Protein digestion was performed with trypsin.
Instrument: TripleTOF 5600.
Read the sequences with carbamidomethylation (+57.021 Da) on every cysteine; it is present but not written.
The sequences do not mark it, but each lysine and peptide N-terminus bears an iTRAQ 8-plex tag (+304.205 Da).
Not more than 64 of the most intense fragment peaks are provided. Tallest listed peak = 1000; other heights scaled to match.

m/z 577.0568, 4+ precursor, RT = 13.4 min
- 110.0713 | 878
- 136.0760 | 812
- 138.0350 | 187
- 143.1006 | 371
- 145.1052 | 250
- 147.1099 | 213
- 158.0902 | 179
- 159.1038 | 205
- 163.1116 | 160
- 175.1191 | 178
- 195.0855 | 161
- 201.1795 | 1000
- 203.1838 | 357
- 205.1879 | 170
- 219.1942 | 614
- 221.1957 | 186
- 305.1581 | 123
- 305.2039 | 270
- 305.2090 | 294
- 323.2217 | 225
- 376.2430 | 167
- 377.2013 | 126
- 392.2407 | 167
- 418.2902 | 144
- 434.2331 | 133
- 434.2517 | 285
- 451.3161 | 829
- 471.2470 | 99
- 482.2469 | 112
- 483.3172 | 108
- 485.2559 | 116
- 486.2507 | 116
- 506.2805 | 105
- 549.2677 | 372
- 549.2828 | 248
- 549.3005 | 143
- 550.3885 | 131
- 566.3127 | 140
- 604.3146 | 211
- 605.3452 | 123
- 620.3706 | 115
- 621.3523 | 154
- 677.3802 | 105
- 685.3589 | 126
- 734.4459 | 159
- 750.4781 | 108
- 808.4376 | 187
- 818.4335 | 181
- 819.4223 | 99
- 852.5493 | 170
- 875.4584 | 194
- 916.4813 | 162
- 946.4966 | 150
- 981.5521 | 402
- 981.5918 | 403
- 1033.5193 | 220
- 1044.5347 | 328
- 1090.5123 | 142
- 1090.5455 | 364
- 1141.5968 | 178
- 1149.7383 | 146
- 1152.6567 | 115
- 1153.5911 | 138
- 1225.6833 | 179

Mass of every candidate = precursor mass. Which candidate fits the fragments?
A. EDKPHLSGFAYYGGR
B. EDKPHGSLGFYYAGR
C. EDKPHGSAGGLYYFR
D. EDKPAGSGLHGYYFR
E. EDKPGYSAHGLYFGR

Answer: C
Totals of matched b and y ions: 5 for A, 7 for B, 10 for C, 5 for D and 4 for E.

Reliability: 0.99
Ions assigned: 110.0713 -> H immonium, 136.0760 -> Y immonium, 158.0902 -> y1-NH3+, 175.1191 -> y1+, 305.1581 -> y2-NH3+, 434.2517 -> b1+, 485.2559 -> y3+, 549.2828 -> b2+, 818.4335 -> y6+, 875.4584 -> y7+, 946.4966 -> y8+, 981.5918 -> b3+, 1033.5193 -> y9+, 1090.5455 -> y10+